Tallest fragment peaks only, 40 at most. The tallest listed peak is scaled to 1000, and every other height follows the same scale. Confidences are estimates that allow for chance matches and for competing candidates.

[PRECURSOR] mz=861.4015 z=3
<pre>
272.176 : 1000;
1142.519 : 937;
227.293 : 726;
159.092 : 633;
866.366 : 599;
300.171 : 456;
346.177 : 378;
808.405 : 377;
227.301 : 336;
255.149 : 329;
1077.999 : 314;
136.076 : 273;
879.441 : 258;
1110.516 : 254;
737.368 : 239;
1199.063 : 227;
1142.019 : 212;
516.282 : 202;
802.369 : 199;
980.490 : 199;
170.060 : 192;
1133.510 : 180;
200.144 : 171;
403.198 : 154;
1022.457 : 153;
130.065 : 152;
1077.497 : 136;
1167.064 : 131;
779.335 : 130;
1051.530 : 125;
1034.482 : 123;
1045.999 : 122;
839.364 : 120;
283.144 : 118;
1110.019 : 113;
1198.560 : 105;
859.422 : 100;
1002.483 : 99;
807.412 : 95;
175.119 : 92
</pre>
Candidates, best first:
  WLESYLLHLEEM(ox)GVSEEM(ox)QAR - 0.90
Modified residues: oxidation on M12 and oxidation on M18 | Elemental formula: C112H172N28O38S2 | Monoisotopic mass: 2581.1829 Da | Precursor error: -0.1 ppm | Backbone bonds with an ion: 8 of 20 | Protein: Prostacyclin synthase (PTGIS, Q16647) | Protein positions: 255-275 | Neutral mass: 2581.183 Da | Residues whose order the peaks leave open: S4-L7, H8-M12, G13-V14, E16-A20
Fragment annotation:
Y immonium: 136.076
W immonium: 159.092
y1: 175.119
a2: 272.176
b2: 300.171
y6: 779.335
y7-CH4SO: 802.369
y14^2: 839.364
y7: 866.366
y9: 1022.457
y18^2: 1077.497
y18^2+i: 1077.999
y19-CH4SO^2: 1110.019
y19-CH4SO^2+i: 1110.516
y19-NH3^2: 1133.510
y19^2: 1142.019
y20^2: 1198.560
y20^2+i: 1199.063

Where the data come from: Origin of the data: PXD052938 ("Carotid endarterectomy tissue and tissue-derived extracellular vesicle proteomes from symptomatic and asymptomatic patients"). organism=Homo sapiens. Proteins were cut into peptides with trypsin. Run on Orbitrap Exploris 480, fragmented with HCD.